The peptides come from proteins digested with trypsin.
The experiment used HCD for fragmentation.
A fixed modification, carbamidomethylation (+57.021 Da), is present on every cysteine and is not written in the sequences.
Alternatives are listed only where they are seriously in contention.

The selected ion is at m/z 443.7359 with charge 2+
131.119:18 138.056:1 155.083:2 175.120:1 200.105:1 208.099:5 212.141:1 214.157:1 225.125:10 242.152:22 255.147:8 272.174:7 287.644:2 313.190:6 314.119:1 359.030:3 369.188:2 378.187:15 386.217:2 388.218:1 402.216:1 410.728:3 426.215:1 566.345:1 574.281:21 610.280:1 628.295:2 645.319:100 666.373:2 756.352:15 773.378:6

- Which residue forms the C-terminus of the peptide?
  Arginine, i.e. R.

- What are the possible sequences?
  LQAMGNPR
Probability correct: 99%

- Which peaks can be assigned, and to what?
  175.120 -> y1 | 200.105 -> int. QA | 214.157 -> a2 | 225.125 -> b2-NH3 | 242.152 -> b2 | 255.147 -> y2-NH3 | 272.174 -> y2 | 287.644 -> y5 2+ | 313.190 -> b3 | 369.188 -> y3-NH3 | 386.217 -> y3 | 426.215 -> b4-H2O | 574.281 -> y5 | 628.295 -> y6-NH3 | 645.319 -> y6 | 756.352 -> y7-NH3 | 773.378 -> y7

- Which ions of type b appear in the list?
  b2 and b3.

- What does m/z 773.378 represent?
  m/z 773.378 = y7; the last 7 residues (QAMGNPR), charge 1+.

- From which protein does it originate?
  Dynein axonemal assembly factor 19 (DNAAF19, Q8IW40), residues 198 to 205.